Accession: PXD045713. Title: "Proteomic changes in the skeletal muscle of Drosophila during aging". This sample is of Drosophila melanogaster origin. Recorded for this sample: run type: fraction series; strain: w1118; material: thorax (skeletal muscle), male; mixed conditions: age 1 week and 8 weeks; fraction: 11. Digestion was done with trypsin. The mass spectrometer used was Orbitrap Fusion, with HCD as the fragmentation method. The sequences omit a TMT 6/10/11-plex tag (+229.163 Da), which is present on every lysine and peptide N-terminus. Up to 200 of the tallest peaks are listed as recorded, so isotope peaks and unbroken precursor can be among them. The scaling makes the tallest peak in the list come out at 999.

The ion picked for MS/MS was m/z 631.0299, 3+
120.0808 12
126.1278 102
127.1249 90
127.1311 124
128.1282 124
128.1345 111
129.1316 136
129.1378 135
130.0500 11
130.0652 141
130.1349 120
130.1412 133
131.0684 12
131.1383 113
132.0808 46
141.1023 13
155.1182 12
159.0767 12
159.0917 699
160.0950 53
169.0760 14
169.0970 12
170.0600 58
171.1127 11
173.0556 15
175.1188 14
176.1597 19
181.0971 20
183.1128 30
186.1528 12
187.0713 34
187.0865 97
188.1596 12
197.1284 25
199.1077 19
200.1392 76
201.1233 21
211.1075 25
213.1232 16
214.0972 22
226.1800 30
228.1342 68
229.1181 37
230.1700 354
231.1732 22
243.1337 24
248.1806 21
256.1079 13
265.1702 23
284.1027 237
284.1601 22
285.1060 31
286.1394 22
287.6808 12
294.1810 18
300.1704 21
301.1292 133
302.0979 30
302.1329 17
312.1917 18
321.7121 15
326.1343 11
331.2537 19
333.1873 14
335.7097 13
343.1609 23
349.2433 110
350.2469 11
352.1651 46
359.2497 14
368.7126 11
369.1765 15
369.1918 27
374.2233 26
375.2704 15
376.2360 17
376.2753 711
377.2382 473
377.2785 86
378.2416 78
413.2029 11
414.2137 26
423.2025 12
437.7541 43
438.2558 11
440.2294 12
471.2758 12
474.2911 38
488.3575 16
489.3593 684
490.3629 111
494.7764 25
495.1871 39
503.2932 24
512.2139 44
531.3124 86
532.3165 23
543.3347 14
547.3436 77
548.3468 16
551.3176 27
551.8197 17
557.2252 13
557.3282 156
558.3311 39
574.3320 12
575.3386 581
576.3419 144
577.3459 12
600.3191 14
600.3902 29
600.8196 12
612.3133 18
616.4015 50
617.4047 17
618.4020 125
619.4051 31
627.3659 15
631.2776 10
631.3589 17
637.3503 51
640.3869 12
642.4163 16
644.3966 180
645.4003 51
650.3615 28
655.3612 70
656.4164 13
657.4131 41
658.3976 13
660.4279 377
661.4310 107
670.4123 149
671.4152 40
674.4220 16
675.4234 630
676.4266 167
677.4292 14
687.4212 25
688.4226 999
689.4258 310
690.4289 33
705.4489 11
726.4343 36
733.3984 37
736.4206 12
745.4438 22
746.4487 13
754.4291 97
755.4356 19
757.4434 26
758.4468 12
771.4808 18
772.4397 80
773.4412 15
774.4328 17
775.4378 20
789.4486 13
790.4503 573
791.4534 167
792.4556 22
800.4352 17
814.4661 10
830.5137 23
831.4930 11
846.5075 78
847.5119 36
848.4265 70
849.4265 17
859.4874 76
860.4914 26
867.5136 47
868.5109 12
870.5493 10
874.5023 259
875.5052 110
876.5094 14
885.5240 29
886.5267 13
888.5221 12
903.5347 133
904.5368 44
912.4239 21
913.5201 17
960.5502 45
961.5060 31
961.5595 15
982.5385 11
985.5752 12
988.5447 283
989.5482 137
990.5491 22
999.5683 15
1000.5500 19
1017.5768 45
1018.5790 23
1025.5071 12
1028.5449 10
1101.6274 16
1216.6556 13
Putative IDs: {"FPTIWNLDGELK": 0.99}
Modifications: only the fixed ones; Formula: C84[13C]8H141N17[15N]2O23; Monoisotopic mass: 1890.0657 Da; Cleavages seen: 11 of 11; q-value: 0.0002; Protein match: Vesicular inhibitory amino acid transporter (VGAT, A1Z9M6); Position in protein: 442-453; Order not fixed by the main ion series: none
Identified fragments: b_4 688.4226, y_1 376.2753, immonium W 159.0917, y_2 489.3593, y_4 675.4234, b_3 575.3386, y_5 790.4503, b_1 377.2382, a_4 660.4279, tag ion 230.1700, b_4 isotope 689.4258, b_6 988.5447, b_5 874.5023, y_4 isotope 676.4266, y_5 isotope 791.4534, b_3-H2O 557.3282, b_4-H2O 670.4123, b_3 isotope 576.3419, b_6 isotope 989.5482, reporter 129.1316, reporter 129.1378, reporter 130.1412, int(WN) 301.1292, y_6 903.5347, y_3 618.4020, reporter 127.1311, reporter 128.1282, reporter 130.1349, reporter 131.1383, reporter 128.1345, y_2 isotope 490.3629, a_1 349.2433, b_5 isotope 875.5052, a_4 isotope 661.4310, reporter 126.1278, reporter 127.1249, y_1 isotope 377.2785, y_5-H2O 772.4397, a_5 846.5075, b_1 isotope 378.2416, a_3 547.3436, int(NL-CO) 200.1392, int(NL) 228.1342, immonium W isotope 160.0950, a_6 960.5502, y_7 1017.5768, y_6 isotope 904.5368, y_4-H2O 657.4131, b_4-H2O isotope 671.4152, b_3-H2O isotope 558.3311, b_2 474.2911, int(LD) 229.1181, a_5 isotope 847.5119, int(GE) 187.0713, b_4 2nd isotope 690.4289, y_3 isotope 619.4051, int(DGE) 302.0979, y_6-H2O 885.5240, y_3-H2O 600.3902, y_9-NH3++ 650.3615, int(IWN) 414.2137, int(EL) 243.1337, int(NLD) 343.1609, y_7 isotope 1018.5790, tag ion isotope 231.1732, int(LDG) 286.1394, b_6 2nd isotope 990.5491, y_5 2nd isotope 792.4556, int(LD-CO) 201.1233, int(IW) 300.1704, int(PT-H2O) 181.0971, int(PT) 199.1077, y_7-NH3 1000.5500, int(PTI-H2O) 294.1810, int(PTI) 312.1917, int(PTIWN) 612.3133, int(WN) isotope 302.1329, b_7 1101.6274, a_3 isotope 548.3468, y_7-H2O 999.5683, y_5-H2O isotope 773.4412, int(DG) 173.0556, a_6 isotope 961.5595, y_4 2nd isotope 677.4292, y_1-NH3 359.2497, b_5 2nd isotope 876.5094, y_4-NH3 658.3976, b_8 1216.6556, y_6-H2O isotope 886.5267, b_3 2nd isotope 577.3459, int(GE-CO) 159.0767, immonium F 120.0808, int(PT-CO) 171.1127, a_1 isotope 350.2469